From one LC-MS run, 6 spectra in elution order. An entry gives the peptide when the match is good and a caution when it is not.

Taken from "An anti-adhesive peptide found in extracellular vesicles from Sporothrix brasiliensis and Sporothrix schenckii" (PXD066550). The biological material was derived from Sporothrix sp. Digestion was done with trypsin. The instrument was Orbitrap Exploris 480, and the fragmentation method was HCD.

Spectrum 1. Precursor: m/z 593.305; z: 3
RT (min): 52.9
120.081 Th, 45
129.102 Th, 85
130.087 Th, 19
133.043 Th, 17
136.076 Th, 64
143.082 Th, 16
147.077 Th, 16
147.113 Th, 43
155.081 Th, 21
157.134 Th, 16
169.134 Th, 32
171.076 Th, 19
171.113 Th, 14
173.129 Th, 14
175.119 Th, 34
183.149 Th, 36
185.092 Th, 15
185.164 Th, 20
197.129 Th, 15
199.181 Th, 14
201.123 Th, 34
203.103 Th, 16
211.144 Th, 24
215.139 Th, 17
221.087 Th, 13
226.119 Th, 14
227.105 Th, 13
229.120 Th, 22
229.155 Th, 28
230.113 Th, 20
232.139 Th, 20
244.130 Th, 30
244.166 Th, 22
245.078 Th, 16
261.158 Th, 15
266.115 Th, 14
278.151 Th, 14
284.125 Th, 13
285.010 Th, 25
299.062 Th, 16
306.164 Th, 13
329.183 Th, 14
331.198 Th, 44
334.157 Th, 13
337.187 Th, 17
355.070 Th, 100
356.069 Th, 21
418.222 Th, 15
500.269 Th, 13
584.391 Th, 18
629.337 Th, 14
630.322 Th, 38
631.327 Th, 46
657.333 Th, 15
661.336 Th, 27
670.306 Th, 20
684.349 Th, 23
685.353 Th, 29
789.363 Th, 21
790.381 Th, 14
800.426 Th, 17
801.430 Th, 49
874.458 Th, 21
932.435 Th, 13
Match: RGSLGGTC(cam)LNVGC(cam)IPSK at M+2
Confidence: good, 90%
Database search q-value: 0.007
Matched peaks: y1-H2O 129.102 | y1-NH3 130.087 | Imm-C(cam) 133.043 | y1 147.113 | b7-H2O++ 306.164 | y3 331.198 | b7 629.337 | y6 661.336 | b8 789.363

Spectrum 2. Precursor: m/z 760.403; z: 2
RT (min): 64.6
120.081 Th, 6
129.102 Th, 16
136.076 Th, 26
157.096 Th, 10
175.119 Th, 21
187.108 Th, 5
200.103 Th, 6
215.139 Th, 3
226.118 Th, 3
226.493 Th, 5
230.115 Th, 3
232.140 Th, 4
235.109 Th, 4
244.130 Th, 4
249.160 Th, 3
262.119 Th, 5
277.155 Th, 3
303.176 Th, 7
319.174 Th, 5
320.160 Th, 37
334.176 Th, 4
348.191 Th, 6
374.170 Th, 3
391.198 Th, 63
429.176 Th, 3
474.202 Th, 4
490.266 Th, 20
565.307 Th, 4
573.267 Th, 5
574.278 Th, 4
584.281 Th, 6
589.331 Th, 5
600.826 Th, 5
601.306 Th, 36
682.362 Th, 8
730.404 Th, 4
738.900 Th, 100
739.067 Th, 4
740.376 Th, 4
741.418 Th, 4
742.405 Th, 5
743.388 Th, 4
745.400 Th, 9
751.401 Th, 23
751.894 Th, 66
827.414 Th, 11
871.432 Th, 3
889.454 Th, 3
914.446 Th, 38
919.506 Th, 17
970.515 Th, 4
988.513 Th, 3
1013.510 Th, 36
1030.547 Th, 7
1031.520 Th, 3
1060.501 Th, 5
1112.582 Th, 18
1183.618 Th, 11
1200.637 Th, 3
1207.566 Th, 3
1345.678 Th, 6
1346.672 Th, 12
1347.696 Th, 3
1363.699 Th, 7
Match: (carb)-LYAVVSSRPGQSGR
Confidence: good, 90%
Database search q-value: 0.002
Matched peaks: a1 129.102 | Imm-Y 136.076 | b1 157.096 | y1 175.119 | int. VS 187.108 | y2 232.140 | int. YA 235.109 | y3 319.174 | b2 320.160 | int. YAV 334.176 | b3 391.198 | b4 490.266 | y11++ 565.307 | y6-NH3 584.281 | b5 589.331 | y12++ 600.826 | y6 601.306 | y13++ 682.362 | y7-NH3 740.376 | b7-H2O 745.400 | p-H2O++ 751.401 | p-NH3++ 751.894 | y8-NH3 827.414 | y9-NH3 914.446 | b8 919.506 | y10-NH3 1013.510 | y10 1030.547 | y11-NH3 1112.582 | b11-H2O 1183.618 | y12 1200.637 | b13 1345.678 | y13-NH3 1346.672 | y13 1363.699

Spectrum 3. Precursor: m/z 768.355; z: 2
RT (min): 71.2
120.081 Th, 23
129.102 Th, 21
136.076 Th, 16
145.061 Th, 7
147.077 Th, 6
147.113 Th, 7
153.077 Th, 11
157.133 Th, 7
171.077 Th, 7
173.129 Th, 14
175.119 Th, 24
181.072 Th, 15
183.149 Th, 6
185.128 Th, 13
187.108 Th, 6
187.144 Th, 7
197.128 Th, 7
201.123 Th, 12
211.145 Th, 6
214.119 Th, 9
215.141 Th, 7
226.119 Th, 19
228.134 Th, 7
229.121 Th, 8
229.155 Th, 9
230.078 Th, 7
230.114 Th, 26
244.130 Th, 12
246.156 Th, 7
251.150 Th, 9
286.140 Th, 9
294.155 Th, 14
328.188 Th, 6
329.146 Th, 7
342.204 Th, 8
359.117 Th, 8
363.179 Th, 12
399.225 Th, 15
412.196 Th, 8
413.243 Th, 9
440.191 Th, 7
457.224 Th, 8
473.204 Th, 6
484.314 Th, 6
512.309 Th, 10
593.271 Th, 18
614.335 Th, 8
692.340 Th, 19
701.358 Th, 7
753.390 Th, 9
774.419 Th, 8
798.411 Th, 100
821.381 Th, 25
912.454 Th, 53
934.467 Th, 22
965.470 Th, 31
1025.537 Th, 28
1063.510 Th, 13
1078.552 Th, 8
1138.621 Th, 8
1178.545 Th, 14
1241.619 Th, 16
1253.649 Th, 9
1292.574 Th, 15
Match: (carb)-TVNDELEVTEGMR
Confidence: good, 85%
Next best: something unlisted - speculative, 15%
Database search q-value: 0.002
Matched peaks: b1 145.061 | y1 175.119 | b2-H2O 226.119 | b2 244.130 | int. VND 329.146 | int. LEV 342.204 | int. NDE 359.117 | y3 363.179 | b4 473.204 | y5 593.271 | y6 692.340 | y7 821.381 | y8 934.467 | y9 1063.510 | y10 1178.545 | y11 1292.574

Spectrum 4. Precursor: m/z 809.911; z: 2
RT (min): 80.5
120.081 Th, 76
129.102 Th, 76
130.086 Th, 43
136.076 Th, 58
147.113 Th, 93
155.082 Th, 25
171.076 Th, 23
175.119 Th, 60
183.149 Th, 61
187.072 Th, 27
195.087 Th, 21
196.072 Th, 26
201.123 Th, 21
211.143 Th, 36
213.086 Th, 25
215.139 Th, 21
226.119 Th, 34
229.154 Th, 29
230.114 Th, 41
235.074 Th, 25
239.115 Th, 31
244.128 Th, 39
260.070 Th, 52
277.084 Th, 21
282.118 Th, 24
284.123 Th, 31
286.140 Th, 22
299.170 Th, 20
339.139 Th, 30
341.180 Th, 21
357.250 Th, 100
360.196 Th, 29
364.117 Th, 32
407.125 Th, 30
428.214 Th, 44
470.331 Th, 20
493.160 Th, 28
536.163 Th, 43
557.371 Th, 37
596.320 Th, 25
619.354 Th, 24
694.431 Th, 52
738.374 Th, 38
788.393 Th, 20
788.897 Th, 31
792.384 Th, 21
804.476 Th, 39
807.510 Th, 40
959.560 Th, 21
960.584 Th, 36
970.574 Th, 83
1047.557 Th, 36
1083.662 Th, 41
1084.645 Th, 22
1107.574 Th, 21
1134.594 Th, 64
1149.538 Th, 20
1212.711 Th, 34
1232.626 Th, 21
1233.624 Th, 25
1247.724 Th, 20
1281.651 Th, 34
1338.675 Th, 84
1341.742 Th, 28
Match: (carb)-SM(ox)EEIYLHSLPIK
Confidence: good, 90%
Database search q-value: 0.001
Matched peaks: y1-H2O 129.102 | y1-NH3 130.086 | Imm-Y 136.076 | y1 147.113 | b2-H2O 260.070 | y3 357.250 | b3 407.125 | y4 470.331 | b4 536.163 | y5 557.371 | y6 694.431 | y7 807.510 | y8 970.574 | y9 1083.662 | y10 1212.711 | y11 1341.742

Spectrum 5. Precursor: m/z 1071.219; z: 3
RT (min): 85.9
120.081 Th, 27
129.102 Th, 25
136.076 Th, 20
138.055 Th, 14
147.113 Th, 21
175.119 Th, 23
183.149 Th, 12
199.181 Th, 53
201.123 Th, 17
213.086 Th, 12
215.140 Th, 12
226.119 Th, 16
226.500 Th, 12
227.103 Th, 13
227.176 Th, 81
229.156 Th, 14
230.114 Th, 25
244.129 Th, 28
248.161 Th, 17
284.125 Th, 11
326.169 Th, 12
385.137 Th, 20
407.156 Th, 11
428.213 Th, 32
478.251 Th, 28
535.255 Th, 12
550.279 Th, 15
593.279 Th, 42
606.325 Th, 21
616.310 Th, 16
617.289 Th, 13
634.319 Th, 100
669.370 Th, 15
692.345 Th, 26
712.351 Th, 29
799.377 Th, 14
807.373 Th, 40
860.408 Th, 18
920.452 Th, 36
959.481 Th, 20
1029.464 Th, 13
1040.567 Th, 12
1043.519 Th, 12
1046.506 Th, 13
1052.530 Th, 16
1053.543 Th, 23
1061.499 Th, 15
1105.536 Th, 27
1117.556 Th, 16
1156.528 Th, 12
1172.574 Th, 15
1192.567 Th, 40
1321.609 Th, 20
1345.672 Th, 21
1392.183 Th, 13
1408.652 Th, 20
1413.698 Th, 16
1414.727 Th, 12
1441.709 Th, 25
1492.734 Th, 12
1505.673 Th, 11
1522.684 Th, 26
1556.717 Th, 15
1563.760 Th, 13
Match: ILISPDGDITVTNDGATILQQM(ox)EVTNHVAK at M+2
Confidence: tentative, 60%
Next best: something unlisted - tentative, 40%
Matched peaks: y1-H2O 129.102 | y1 147.113 | a2 199.181 | y2-NH3 201.123 | b2 227.176 | y6 669.370 | y19++ 1043.519 | y10 1172.574 | y26++ 1392.183

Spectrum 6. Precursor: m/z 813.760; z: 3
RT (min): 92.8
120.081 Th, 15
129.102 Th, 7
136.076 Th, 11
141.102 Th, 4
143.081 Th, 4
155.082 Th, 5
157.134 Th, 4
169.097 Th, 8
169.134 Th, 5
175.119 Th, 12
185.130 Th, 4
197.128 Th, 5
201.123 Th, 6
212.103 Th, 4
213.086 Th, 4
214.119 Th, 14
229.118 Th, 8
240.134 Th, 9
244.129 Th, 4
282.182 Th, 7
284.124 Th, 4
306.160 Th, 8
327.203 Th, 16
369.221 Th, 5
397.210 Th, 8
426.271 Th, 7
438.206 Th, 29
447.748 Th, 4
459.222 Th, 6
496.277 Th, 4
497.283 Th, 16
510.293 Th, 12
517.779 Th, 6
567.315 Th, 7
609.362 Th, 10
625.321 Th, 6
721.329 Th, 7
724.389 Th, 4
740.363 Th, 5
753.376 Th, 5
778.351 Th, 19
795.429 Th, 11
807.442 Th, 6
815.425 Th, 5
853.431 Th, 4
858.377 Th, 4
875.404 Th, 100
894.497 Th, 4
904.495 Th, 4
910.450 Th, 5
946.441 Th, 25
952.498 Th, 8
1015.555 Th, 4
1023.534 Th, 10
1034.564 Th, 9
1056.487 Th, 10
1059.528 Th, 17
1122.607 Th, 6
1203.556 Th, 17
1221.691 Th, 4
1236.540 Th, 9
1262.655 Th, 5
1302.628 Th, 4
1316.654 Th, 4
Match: IDPALVEDVAVGTVLAPGGGATEMR at M+1
Confidence: firm, 99%
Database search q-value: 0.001
Matched peaks: int. PA-CO 141.102 | int. PG 155.082 | int. AL-CO 157.134 | int. PA 169.097 | y1 175.119 | int. AL 185.130 | a2 201.123 | int. PGG 212.103 | int. DP 213.086 | b2 229.118 | int. PAL 282.182 | int. DPA 284.124 | y2 306.160 | int. VAVG 327.203 | b4 397.210 | y9++ 438.206 | b5 510.293 | b6 609.362 | int. PALVED 625.321 | y7 721.329 | y8 778.351 | b8 853.431 | y9-NH3 858.377 | y9 875.404 | y10 946.441 | b9 952.498 | b10 1023.534 | y11 1059.528 | b11 1122.607 | b13-H2O 1262.655 | y14 1316.654